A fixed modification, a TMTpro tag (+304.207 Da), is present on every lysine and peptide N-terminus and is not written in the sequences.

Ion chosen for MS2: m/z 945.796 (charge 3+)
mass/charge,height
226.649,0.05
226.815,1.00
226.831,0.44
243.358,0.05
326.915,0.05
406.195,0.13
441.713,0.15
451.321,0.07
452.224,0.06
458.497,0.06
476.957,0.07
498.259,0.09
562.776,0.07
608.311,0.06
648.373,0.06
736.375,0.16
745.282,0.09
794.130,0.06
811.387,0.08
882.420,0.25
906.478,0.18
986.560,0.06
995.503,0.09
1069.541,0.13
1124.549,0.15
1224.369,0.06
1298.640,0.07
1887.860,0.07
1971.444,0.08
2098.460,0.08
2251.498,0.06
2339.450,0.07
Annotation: y3 (452.224); y5 (608.311); y7 (736.375); b4 (811.387); b5 (882.420); y9 (906.478); b6 (995.503); y10 (1069.541); b7 (1124.549); y12 (1298.640)
Sequences that fit:
1) TM[Oxidation]EEALELANDTQYGLGAGVW[Trp->Kynurenin]SR (low, 40%)

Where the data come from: Protein digestion was performed with trypsin. What were the spectra measured on? Orbitrap Fusion Lumos.